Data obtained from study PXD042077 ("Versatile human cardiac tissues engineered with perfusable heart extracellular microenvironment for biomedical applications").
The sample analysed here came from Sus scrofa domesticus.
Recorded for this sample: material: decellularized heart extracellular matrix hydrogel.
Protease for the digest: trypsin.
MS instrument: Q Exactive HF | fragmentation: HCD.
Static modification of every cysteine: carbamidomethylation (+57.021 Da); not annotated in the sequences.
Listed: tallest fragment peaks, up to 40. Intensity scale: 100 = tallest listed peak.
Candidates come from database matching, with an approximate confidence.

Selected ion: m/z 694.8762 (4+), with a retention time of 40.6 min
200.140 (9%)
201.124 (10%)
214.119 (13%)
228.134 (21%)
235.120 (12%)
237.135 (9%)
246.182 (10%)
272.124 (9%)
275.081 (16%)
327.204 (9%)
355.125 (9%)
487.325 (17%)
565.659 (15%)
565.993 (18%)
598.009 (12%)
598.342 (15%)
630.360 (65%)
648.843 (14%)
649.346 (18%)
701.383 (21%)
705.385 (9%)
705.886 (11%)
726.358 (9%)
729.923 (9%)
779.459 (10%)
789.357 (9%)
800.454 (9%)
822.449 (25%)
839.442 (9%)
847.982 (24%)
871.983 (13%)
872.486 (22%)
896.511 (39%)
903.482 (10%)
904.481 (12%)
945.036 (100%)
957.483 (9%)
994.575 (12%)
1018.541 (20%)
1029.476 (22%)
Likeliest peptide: TSCNLNVVPPHVEFLRPLTDLQVK (prob. 90%)
Modified residues: only the fixed ones
Chemical formula: C124H202N34O36S
Precursor error: +0.5 ppm
Explained intensity: 63%
Cleavages seen: 8 of 23
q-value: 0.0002
Observed mass: 2775.476 Da
Fragment assignments:
  200.140 NL-CO internal
  214.119 NV internal
  228.134 NL internal
  235.120 PH internal
  237.135 HV internal
  246.182 y2
  275.081 CN internal
  327.204 LNV internal
  487.325 y4
  565.659 y14+++
  565.993 y14+++ isotope
  598.009 y15+++
  598.342 y15+++ isotope
  630.360 y16+++
  729.923 y12++
  779.459 y13++
  789.357 b7
  847.982 y14++
  896.511 y15++
  945.036 y16++
  994.575 y17++